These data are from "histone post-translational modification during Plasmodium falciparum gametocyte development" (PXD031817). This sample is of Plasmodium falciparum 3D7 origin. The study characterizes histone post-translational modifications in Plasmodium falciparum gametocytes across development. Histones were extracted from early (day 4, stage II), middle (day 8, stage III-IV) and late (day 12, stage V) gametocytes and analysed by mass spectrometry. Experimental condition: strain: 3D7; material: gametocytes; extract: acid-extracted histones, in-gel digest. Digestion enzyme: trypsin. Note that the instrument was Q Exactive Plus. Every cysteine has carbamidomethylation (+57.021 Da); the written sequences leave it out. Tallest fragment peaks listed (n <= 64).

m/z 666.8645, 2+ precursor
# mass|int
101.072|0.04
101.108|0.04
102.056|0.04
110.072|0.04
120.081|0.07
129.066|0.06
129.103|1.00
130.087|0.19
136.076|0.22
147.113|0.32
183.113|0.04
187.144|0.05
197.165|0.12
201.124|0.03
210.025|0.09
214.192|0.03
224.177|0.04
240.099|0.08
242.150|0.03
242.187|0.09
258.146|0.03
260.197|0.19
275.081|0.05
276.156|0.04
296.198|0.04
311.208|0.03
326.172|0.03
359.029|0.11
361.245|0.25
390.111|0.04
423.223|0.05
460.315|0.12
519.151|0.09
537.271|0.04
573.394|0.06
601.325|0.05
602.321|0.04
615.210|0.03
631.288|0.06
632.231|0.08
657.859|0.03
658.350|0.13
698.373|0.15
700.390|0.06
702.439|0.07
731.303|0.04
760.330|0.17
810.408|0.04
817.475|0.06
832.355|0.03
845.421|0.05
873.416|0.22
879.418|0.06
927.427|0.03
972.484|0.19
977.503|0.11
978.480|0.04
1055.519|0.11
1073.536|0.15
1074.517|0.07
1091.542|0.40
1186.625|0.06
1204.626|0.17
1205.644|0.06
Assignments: y1 +K 147.113 | y2 +L 260.197 | y3 +T 361.245 | y4 +V 460.315 | y5 +I 573.394 | y6 +E 702.439 | y7 +D 817.475 | y8 +C 977.503 | y9 +N 1091.542 | y10 +I 1204.626 | b2 +KI 242.187 | b5 +NCD 631.288 | b6 +E 760.330 | b7 +I 873.416 | b8 +V 972.484 | b9 +T 1073.536 | b9^2 537.271 | b10 +L 1186.625 | y1-H2O 129.103 | y1-NH3 130.087 | y9-NH3 1074.517 | b2-H2O 224.177 | b9-H2O 1055.519 | a1 101.108 | a2 214.192 | a7 845.421 | precursor-H2O^2 657.859 | precursor-NH3^2 658.350 | internal VT-H2O 183.113 | internal VT 201.124 | internal NC 275.081 | internal NCD 390.111 | internal NCDE 519.151 | imm(E) 102.056
What it could be:
- KINCDEIVTLK - 99%
Modified residues: only the fixed ones
Precursor error: +1.9 ppm
Cleavages seen: 10 of 10
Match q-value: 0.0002
Precursor neutral mass: 1331.714 Da